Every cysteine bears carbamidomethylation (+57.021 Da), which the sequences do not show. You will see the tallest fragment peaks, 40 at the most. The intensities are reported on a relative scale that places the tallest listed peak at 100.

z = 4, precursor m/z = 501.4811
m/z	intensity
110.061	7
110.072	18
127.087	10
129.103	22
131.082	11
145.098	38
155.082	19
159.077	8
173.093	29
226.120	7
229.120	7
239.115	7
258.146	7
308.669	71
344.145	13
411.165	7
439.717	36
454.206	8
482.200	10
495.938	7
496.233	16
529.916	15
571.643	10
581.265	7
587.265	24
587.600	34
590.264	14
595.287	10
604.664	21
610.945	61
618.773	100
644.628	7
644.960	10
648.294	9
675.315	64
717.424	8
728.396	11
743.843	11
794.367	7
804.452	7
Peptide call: ATAGDTHLGGEDFDN(deam)RLVN
Reliability: 0.50
Other candidates: ATAGDTHLGGEDFDNRLVN(deam) - 0.35
What each peak is (best match): H immonium (110.072), a2 (145.098), b2-18 (155.082), b2 (173.093), b3-18 (226.120), y5^2 (308.669), y7^2 (439.717), y13^3 (496.233), y14^3 (529.916), y10-18^2 (581.265), y16^3 (587.265), y16^3 13C (587.600), y10^2 (590.264), y17^3 (610.945), y11^2 (618.773), y18^3 (644.628), y18^3 13C (644.960), y12^2 (675.315), y13^2 (743.843), y14^2 (794.367)

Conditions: Origin (species): Homo sapiens. The fragmentation method was HCD.